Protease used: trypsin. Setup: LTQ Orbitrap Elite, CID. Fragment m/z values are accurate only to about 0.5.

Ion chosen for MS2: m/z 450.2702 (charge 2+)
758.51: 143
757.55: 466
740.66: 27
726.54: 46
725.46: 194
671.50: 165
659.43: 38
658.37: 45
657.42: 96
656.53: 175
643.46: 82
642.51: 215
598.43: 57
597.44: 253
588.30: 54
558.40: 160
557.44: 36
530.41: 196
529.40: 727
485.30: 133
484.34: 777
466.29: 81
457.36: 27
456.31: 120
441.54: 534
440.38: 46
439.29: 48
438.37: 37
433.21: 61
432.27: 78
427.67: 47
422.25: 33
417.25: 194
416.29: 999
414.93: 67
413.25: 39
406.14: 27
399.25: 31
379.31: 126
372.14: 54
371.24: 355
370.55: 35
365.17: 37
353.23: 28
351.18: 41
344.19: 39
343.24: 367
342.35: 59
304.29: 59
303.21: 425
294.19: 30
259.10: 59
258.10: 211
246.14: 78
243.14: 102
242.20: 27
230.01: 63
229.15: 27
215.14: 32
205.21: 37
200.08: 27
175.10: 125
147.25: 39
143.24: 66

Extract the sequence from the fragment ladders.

With a charge of 2+, the precursor at m/z 450.2702 amounts to 898.526 Da as a neutral molecule.

For the y series, read from the C-terminus and start from water plus a proton (19.018):
y1 175.10: +156.08 = R
y2 303.21: +128.11 = K/Q
y3 416.29: +113.08 = L/I
y4 529.40: +113.11 = L/I
y5 642.51: +113.11 = L/I
y6 757.55: +115.04 = D
From the last y ion to the intact peptide (MH+): 141.98 = perhaps A + A

b series (read from the N-terminus; start 1.007, a proton):
b2 143.24: +142.23 = perhaps A + A
b3 258.10: +114.86 = D
b4 371.24: +113.14 = L/I
b5 484.34: +113.10 = L/I
b6 597.44: +113.10 = L/I
b7 725.46: +128.02 = K/Q
Difference between MH+ less water and the last b ion: 156.06 = R

Reading, N- to C-terminus: (142.23 Da)DLLL(K/Q)R (unresolved stretches are given as masses). I and L are not distinguished.

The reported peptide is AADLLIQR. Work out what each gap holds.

142.23: AA, 142.074 by calculation
Whole peptide: calculated 898.524 Da, measured 898.526.

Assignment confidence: 99%
Peaks accounted for:
y3 416.29
b5 484.34
y4 529.40
p-H2O^2 441.54
y6 757.55
y2 303.21
b4 371.24
b6 597.44
y5 642.51
b3 258.10
y4 M+1 530.41
y3 M+1 417.25
b7 725.46
y6 M+1 758.51
b5 M+1 485.30
y6^2 379.31
y1 175.10
a5 456.31
y5 M+1 643.46
b5-H2O 466.29
b2 143.24
b6 M+1 598.43
b4 M+1 372.14
b7 M+1 726.54
y3-NH3 399.25
b4-H2O 353.23